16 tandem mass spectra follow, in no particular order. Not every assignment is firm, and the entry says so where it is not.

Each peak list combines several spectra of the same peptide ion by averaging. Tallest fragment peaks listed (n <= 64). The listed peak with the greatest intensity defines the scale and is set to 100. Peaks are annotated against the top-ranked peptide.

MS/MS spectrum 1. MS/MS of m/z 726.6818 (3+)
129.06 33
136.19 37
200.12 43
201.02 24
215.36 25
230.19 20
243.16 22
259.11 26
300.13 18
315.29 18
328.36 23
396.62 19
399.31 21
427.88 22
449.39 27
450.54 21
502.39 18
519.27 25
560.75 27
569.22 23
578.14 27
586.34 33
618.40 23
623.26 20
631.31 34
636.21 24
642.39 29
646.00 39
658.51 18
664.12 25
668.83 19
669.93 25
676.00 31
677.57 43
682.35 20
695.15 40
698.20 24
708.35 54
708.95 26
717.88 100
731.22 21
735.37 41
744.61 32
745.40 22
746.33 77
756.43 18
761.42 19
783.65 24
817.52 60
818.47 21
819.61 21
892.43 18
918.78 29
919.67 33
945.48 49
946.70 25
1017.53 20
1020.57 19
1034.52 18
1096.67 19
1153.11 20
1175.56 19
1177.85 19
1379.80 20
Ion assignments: y7+ = 631.31, y8+ = 746.33, y9+ = 817.52, b6+ = 735.37, b8+ = 919.67, b9+ = 1034.52, y1-H2O+ = 129.06, y2-H2O+ = 200.12, b4-NH3+ = 519.27, b9-NH3+ = 1017.53, a2+ = 230.19, y10+ or b18++ = 945.48, Imm-Y = 136.19, y9+ M+1 = 818.47
Top hit: QEYDQALADAQQAN(+0.98)AAVTAAK
How sure: good
Mods: deamidation on N14

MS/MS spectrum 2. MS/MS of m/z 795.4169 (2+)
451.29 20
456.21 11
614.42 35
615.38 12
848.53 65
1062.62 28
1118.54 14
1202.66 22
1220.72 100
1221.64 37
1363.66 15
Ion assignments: y6+ = 614.42, y8+ = 848.53, y10+ = 1062.62, y12+ = 1220.72, y12-H2O+ = 1202.66, y12+ M+1 = 1221.64
Top hit: GLAQGTDVSFGSFGL(+6.02)K
How sure: good
Mods: a heavy SILAC label on L15

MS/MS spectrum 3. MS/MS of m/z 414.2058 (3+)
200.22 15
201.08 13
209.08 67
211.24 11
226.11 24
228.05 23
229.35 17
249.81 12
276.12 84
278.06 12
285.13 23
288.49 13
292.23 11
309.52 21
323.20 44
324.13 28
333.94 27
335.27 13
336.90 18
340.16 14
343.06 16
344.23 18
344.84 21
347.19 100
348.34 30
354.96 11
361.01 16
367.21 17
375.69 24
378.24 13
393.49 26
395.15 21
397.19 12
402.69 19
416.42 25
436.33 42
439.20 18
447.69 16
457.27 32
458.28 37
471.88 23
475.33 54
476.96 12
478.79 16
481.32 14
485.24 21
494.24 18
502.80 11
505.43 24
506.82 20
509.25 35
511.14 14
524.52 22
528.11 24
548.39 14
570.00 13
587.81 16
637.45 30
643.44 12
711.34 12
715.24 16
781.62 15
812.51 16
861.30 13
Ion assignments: y2+ = 276.12, y3+ = 347.19, y4+ = 475.33, b2+ = 209.08, b3+ = 323.20, b4+ = 436.33, b6+ = 637.45, b8++ = 447.69
Top hit: AHNISNEQATR
How sure: firm
Mods: none

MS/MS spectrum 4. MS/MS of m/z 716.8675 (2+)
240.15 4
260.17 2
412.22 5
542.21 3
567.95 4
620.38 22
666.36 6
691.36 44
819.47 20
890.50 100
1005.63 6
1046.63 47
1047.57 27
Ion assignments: y6+ = 620.38, y7+ = 691.36, y8+ = 819.47, y9+ = 890.50, y11+ = 1046.63, y11+ M+1 = 1047.57
Top hit: GDLTGVAQAGTVSEK
How sure: good
Mods: none

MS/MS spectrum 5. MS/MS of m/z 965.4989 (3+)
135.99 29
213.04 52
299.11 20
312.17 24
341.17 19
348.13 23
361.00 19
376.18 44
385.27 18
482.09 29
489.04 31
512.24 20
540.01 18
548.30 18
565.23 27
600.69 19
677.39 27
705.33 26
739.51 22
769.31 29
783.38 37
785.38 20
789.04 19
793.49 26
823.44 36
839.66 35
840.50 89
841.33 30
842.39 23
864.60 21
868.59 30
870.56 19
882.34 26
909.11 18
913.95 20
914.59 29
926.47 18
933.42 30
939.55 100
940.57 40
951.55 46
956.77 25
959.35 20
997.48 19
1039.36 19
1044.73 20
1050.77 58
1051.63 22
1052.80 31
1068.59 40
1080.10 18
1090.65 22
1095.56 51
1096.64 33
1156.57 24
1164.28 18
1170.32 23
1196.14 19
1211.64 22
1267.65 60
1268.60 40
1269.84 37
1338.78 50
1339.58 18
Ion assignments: y6+ = 677.39, y7+ = 840.50, y8+ = 939.55, y10+ = 1095.56, y10++ = 548.30, y12+ = 1267.65, y13+ = 1338.78, y17++ = 913.95, b4+ = 512.24, b7+ = 868.59, b9+ = 1068.59, y7-NH3+ = 823.44, b8-H2O+ = 951.55, a3+ or b6++ = 385.27, Imm-Y = 135.99, y7+ M+1 = 841.33, y8+ M+1 = 940.57, y10+ M+1 = 1096.64, y12+ M+1 = 1268.60
Top hit: LLWVEQVTVPDYLAGN(+0.98)GVVYQTSDVK
How sure: good
Mods: deamidation on N16

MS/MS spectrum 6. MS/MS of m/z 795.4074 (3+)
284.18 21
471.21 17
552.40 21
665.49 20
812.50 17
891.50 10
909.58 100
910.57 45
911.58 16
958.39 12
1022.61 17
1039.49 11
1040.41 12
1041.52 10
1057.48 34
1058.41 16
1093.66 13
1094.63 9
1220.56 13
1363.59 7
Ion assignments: y6+ = 665.49, y7+ = 812.50, y8+ = 909.58, y9+ = 1022.61, y10+ = 1093.66, b5+ = 471.21, b10+ = 958.39, b11+ = 1057.48, b12+ = 1220.56, y8-H2O+ = 891.50, b11-H2O+ = 1039.49, b11-NH3+ = 1040.41, y8+ M+1 = 910.57, b11-NH3+ M+1 = 1041.52, b11+ M+1 = 1058.41, y10+ M+1 = 1094.63
Top hit: GGLENEDADGVYAALPFL(+6.02)IANTK
How sure: good
Mods: a heavy SILAC label on L18

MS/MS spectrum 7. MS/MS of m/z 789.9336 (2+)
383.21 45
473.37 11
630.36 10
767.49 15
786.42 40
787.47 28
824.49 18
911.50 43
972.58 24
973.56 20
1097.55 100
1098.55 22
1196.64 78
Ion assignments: y5+ = 630.36, y6+ = 767.49, y7+ = 824.49, y8+ = 911.50, y10+ = 1097.55, y11+ = 1196.64, b4+ = 383.21, y10+ M+1 = 1098.55
Top hit: PSVVVADSGHLTQLR
How sure: good
Mods: none

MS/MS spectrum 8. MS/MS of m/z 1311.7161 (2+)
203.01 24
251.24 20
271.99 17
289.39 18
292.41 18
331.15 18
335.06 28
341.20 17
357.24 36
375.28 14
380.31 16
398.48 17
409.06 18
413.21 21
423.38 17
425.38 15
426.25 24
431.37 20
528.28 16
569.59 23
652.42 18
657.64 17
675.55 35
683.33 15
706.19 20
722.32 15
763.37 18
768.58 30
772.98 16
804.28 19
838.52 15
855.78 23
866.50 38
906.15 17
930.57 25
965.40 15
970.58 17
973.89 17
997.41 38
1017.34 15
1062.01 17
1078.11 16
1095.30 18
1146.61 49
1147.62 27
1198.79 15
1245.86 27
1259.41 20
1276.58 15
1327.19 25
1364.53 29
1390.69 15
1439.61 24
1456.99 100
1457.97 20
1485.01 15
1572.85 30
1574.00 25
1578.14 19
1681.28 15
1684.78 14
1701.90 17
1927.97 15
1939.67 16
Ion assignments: y6+ = 675.55, y11+ = 1146.61, y12+ = 1245.86, y14+ = 1456.99, b3+ = 357.24, b5+ = 569.59, b7+ = 768.58, y11+ M+1 = 1147.62, y14+ M+1 = 1457.97
Top hit: INEVLAQLGLDPNVALSSLSGGWLR
How sure: good
Mods: none

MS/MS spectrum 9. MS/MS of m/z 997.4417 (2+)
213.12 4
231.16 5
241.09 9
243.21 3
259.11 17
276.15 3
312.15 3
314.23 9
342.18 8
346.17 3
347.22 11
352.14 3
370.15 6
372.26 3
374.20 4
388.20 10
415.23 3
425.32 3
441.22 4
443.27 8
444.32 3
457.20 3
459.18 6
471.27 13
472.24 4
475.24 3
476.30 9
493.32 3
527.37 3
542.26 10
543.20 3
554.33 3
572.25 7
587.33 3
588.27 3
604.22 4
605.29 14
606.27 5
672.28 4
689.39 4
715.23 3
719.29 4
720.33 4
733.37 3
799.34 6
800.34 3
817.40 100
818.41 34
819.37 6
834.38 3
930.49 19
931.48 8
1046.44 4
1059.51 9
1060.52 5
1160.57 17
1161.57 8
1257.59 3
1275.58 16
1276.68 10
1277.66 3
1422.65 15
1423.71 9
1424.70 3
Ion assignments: y2+ = 276.15, y3+ = 347.22, y4+ = 476.30, y5+ = 605.29, y6+ = 720.33, y7+ = 817.40, y8+ = 930.49, y9+ = 1059.51, y10+ = 1160.57, y11+ = 1275.58, y12+ = 1422.65, b3+ = 314.23, b4+ = 443.27, b5+ = 572.25, b6+ = 719.29, b7+ = 834.38, y2-NH3+ = 259.11, y4-NH3+ = 459.18, y5-H2O+ = 587.33, y7-H2O+ = 799.34, b4-H2O+ = 425.32, b5-H2O+ = 554.33, b9-H2O+ = 1046.44, a4+ = 415.23, b4+ M+1 = 444.32, y5+ M+1 = 606.27, y7+ M+1 = 818.41, y8+ M+1 = 931.48, y9+ M+1 = 1060.52, y10+ M+1 = 1161.57, y11+ M+1 = 1276.68, y12+ M+1 = 1423.71
Top hit: ALEEEFDTEIPDEEAEK
How sure: firm
Mods: none

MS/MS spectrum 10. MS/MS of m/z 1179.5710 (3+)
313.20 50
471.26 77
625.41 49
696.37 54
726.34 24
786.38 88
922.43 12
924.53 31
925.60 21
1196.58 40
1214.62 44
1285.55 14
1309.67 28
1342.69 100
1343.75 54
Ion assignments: y5+ = 625.41, y5++ = 313.20, y6+ = 696.37, y8+ = 924.53, y11+ = 1285.55, y12+ = 1342.69, b12-H2O+ = 1309.67, y8+ M+1 = 925.60, y12+ M+1 = 1343.75
Top hit: FATEASYPPFESIDANNQIVGFDVDLAQAL(+6.02)C(+57.02)K
How sure: tentative

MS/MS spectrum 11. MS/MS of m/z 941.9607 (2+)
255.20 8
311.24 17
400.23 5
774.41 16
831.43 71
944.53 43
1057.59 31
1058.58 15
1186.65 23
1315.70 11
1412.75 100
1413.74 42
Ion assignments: y8+ = 774.41, y9+ = 831.43, y10+ = 944.53, y11+ = 1057.59, y12+ = 1186.65, y13+ = 1315.70, y14+ = 1412.75, y2-NH3+ = 255.20, y11+ M+1 = 1058.58, y14+ M+1 = 1413.74
Top hit: ADGINPEELLGDSSAAAPR
How sure: good
Mods: none

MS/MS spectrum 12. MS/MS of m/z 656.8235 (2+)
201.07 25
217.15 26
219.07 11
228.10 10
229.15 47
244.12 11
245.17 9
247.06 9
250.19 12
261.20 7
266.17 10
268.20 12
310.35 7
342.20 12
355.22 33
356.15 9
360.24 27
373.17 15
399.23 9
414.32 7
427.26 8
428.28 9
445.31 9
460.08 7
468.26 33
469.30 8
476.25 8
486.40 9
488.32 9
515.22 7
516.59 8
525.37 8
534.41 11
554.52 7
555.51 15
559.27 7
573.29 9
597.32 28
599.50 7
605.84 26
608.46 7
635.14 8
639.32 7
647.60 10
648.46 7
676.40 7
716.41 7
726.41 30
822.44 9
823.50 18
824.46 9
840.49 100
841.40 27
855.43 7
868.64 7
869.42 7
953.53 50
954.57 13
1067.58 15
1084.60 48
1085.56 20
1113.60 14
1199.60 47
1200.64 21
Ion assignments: y4+ = 468.26, y5+ = 597.32, y6+ = 726.41, y7+ = 840.49, y8+ = 953.53, y9+ = 1084.60, y10+ = 1199.60, b2+ = 229.15, b3+ = 360.24, b6+ = 716.41, y2-H2O+ = 244.12, y7-H2O+ = 822.44, y9-NH3+ = 1067.58, b3-H2O+ = 342.20, a2+ = 201.07, a4+ = 445.31, a5+ = 559.27, y4+ M+1 = 469.30, y7+ M+1 = 841.40, y8+ M+1 = 954.57, y9+ M+1 = 1085.56, y10+ M+1 = 1200.64
Top hit: LDMLNEEL(+6.02)SDK
How sure: firm
Mods: a heavy SILAC label on L8

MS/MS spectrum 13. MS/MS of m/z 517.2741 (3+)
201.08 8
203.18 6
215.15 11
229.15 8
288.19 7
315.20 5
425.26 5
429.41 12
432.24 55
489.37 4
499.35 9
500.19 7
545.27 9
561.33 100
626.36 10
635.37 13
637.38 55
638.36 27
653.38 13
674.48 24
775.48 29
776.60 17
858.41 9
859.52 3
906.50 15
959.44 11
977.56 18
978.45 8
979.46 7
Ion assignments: y4+ = 432.24, y5+ = 561.33, y6+ = 674.48, y8+ = 906.50, y9+ = 977.56, y9++ = 489.37, y2-NH3+ = 229.15, b5-NH3+ = 425.26, b7-H2O+ = 626.36, b9-H2O+ = 858.41, y7+ or b8+ = 775.48, b9-H2O+ M+1 = 859.52, y9+ M+1 = 978.45
Top hit: GLGTLMAMTLESVAR
How sure: good
Mods: none

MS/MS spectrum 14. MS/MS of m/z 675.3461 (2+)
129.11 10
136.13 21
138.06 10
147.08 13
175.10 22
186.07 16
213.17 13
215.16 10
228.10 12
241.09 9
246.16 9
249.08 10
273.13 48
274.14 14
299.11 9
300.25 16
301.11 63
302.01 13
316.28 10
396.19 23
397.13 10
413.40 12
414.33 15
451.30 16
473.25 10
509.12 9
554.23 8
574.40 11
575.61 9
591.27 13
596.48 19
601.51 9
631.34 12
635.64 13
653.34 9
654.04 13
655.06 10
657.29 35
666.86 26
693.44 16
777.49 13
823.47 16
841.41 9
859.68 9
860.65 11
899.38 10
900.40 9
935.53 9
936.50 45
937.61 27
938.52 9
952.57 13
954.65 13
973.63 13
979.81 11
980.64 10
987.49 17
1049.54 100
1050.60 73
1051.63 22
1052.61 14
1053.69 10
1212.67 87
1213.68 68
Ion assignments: y1+ = 175.10, y3+ = 451.30, y5+ = 693.44, y7+ = 936.50, y8+ = 1049.54, y9+ = 1212.67, b2+ = 301.11, b3+ = 414.33, b5+ = 657.29, b7+ = 899.38, b3-H2O+ = 396.19, a2+ = 273.13, Imm-Y = 136.13, y7+ M+1 = 937.61, y8+ M+1 = 1050.60, y9+ M+1 = 1213.68
Top hit: HYLNELELYR
How sure: firm
Mods: none

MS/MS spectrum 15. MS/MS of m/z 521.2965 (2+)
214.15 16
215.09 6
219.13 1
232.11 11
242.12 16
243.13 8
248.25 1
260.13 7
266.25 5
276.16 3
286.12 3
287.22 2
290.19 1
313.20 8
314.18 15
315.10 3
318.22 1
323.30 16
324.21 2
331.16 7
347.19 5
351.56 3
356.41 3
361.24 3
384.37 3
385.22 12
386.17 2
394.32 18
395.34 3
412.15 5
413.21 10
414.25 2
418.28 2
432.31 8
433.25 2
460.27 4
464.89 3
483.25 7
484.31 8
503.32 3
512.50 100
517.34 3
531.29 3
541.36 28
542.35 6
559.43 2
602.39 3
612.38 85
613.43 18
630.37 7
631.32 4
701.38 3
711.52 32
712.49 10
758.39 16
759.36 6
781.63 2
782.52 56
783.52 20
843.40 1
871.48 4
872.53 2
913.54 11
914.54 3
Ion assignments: y2+ = 266.25, y3+ = 323.30, y4+ = 394.32, y5+ = 541.36, y6+ = 612.38, y7+ = 711.52, y7++ = 356.41, y8+ = 782.52, y9+ = 913.54, b2+ = 260.13, b3+ = 331.16, y2-H2O+ = 248.25, b2-H2O+ = 242.12, b3-H2O+ = 313.20, b3-NH3+ = 314.18, b4-H2O+ = 412.15, b4-NH3+ = 413.21, b5-H2O+ = 483.25, b5-NH3+ = 484.31, b6-H2O+ = 630.37, b7-H2O+ = 701.38, b8-H2O+ = 758.39, a2+ = 232.11, precursor-H2O++ = 512.50, y4+ M+1 = 395.34, b4-NH3+ M+1 = 414.25, y5+ M+1 = 542.35, y6+ M+1 = 613.43, y7+ M+1 = 712.49, y8+ M+1 = 783.52, y9+ M+1 = 914.54
Top hit: QMAVAFAGL(+6.02)K
How sure: firm
Mods: a heavy SILAC label on L9

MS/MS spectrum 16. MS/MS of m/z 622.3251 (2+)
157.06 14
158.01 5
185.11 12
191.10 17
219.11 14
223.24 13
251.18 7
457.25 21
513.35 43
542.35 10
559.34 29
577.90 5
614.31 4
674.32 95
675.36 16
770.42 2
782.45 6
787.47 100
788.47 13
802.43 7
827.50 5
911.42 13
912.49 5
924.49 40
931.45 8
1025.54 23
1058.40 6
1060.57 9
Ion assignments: y5+ = 559.34, y6+ = 674.32, y7+ = 787.47, y8+ = 924.49, y9+ = 1025.54, y9++ = 513.35, b2+ = 219.11, b4+ = 457.25, b8+ = 827.50, y1-H2O+ = 157.06, y7-NH3+ = 770.42, y10-H2O++ = 577.90, a2+ = 191.10, y5-NH3+ or a5+ = 542.35, y6+ M+1 = 675.36, y7+ M+1 = 788.47
Top hit: AFTHIDAALER
How sure: firm
Mods: none

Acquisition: Sample organism: Escherichia coli. Peptides were fragmented with HCD. Expect fragment mass errors of up to 0.5 m/z.